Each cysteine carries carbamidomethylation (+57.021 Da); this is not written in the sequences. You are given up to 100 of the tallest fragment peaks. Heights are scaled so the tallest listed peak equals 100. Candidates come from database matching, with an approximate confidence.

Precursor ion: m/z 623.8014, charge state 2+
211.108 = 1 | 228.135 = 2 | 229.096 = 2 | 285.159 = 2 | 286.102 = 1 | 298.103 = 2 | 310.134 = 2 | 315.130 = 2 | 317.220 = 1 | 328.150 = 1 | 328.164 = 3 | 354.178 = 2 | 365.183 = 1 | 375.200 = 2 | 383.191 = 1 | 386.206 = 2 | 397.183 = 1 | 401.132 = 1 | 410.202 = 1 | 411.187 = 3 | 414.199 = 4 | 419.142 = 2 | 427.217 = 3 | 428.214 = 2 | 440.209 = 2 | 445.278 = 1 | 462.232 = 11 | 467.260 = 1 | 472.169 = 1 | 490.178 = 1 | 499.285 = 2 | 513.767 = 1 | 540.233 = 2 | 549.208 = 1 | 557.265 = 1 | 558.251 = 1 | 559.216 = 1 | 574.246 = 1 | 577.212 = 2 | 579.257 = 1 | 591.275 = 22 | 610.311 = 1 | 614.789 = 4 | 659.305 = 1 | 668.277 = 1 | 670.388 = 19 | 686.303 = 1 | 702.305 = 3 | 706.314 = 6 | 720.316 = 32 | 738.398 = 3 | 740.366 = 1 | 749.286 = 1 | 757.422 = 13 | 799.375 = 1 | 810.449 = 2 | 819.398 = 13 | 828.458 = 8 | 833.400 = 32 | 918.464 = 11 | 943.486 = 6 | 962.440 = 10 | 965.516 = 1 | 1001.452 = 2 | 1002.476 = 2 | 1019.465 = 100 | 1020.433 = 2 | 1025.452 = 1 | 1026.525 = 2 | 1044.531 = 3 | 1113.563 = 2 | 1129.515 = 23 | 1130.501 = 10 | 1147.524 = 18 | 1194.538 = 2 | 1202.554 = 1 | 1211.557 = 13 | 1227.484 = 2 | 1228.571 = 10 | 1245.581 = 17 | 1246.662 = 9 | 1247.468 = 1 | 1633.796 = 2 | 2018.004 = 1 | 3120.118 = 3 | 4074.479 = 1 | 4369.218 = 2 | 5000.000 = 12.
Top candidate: VQGELEESAER
How sure: 0.99
Other candidates: none found
Molecular formula: C50H83N15O22; Monoisotopic mass: 1245.5837 Da; Matched intensity: 56%; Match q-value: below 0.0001; Observed mass: 1245.588 Da; Residues whose order the peaks leave open: A9-R11
Peaks accounted for: 375.200 y3 +AER, 462.232 y4 +S, 591.275 y5 +E, 720.316 y6 +E, 833.400 y7 +L, 962.440 y8 +E, 1019.465 y9 +G, 1147.524 y10 +Q, 228.135 b2 +VQ, 285.159 b3 +G, 414.199 b4 +E, 574.246 y5-NH3, 702.305 y6-H2O, 1001.452 y9-H2O, 1129.515 y10-H2O, 1130.501 y10-NH3, 211.108 b2-NH3, 386.206 a4, 614.789 precursor-H2O++, 315.130 int(QGE), 428.214 int(QGEL)

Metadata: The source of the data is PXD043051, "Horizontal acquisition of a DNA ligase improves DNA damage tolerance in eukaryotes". Sample source (organism): Adineta vaga. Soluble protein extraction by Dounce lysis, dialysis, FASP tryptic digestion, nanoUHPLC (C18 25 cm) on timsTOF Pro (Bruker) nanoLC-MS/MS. Experimental condition: material: whole animal soluble protein extract. The protease used was trypsin. The instrument in this experiment was timsTOF Pro.